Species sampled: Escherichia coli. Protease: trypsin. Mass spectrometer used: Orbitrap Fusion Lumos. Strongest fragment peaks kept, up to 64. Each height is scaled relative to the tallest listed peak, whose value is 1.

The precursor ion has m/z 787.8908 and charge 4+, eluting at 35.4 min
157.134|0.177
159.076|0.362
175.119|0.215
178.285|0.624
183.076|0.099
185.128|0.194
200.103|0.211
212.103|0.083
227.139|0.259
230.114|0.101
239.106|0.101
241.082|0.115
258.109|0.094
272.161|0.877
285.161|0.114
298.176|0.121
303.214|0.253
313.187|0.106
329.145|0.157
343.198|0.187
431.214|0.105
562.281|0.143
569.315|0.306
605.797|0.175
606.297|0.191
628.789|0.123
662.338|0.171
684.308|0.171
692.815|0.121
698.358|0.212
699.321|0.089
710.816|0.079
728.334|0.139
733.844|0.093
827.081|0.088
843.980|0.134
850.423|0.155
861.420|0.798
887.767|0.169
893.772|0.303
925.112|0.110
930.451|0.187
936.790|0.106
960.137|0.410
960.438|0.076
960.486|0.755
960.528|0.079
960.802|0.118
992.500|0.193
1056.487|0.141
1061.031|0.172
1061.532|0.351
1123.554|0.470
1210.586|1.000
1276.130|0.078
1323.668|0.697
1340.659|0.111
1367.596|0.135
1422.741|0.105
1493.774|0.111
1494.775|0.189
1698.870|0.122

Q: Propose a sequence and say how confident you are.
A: SALAQEATQQHGTQGFAVLSYVYEHEKR - 99%

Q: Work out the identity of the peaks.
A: 157.134 [internal AL-CO], 159.076 [b2], 175.119 [y1], 185.128 [internal AL], 200.103 [internal AQ], 212.103 [internal TQ-H2O], 230.114 [internal TQ], 258.109 [internal QE], 272.161 [b3], 285.161 [y4++], 303.214 [y2], 313.187 [internal LAQ], 329.145 [internal AQE], 343.198 [b4], 431.214 [y6++], 562.281 [y8++], 569.315 [y4], 605.797 [y9++], 606.297 [y9++ 13C], 662.338 [y10++], 698.358 [y5], 850.423 [y22+++], 861.420 [y6], 960.486 [y7], 992.500 [y17++], 1061.031 [y18++], 1061.532 [y18++ 13C], 1123.554 [y8], 1210.586 [y9], 1323.668 [y10], 1422.741 [y11], 1493.774 [y12], 1494.775 [y12 13C]

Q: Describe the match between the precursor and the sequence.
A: With a calculated m/z of 787.8916, the error comes to -1.0 ppm.

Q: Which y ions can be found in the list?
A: y1, y2, y4, y5, y6, y7, y8, y9, y10, y11, y12, y17, y18 and y22.